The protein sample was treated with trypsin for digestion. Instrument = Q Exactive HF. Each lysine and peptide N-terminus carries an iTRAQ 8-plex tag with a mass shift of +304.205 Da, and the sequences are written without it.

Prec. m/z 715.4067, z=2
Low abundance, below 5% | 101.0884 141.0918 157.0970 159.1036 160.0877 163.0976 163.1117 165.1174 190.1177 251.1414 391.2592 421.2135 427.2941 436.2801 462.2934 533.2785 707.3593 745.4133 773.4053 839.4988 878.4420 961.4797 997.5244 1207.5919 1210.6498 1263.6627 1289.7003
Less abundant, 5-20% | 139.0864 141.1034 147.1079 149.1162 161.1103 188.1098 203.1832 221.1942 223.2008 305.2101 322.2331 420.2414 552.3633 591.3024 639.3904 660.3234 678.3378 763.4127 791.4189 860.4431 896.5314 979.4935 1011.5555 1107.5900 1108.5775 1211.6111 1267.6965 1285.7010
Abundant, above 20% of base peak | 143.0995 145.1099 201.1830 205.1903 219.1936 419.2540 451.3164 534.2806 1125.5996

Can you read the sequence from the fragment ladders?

The precursor m/z of 715.4067 at charge 2+ translates to a neutral mass of 1428.799 Da.

y-ion series, C-terminus onward, starting at 19.018 (water plus a proton):
y1 451.3164: +432.2986 = K(+304.21)
y2 552.3633: +101.0469 = T
y3 639.3904: +87.0271 = S
y(n) 896.5314: +257.1410 = a gap that could be R + T
y(n) 1011.5555: +115.0241 = D
MH+ - last y ion: 418.25 = N with the terminal +304.21

b series, reading in from the N-terminus, initial value a proton (1.007):
b1 419.2540: +418.2467 = N with the terminal +304.21
b2 534.2806: +115.0266 = D
b3 591.3024: +57.0218 = G
b4 678.3378: +87.0354 = S
b5 791.4189: +113.0811 = L/I
b6 878.4420: +87.0231 = S
b7 979.4935: +101.0515 = T
Step from the final b ion to the whole peptide (MH+ - H2O): 432.30 = K(+304.21)

NDGSLSTK matches; calculated mass 1428.803 Da. Note that the steps do not separate L from I.

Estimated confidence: 99%
Interpreted peaks:
y(1): 451.32
y(2): 552.36
y(3): 639.39
y(6): 896.53
y(7): 1011.56
b(1): 419.25
b(2): 534.28
b(3): 591.30
b(4): 678.34
b(5): 791.42
b(6): 878.44
b(7): 979.49
b(4)-H2O: 660.32
b(5)-H2O: 773.41
b(6)-H2O: 860.44
b(7)-H2O: 961.48
a(1): 391.26
cleaved tag: 305.21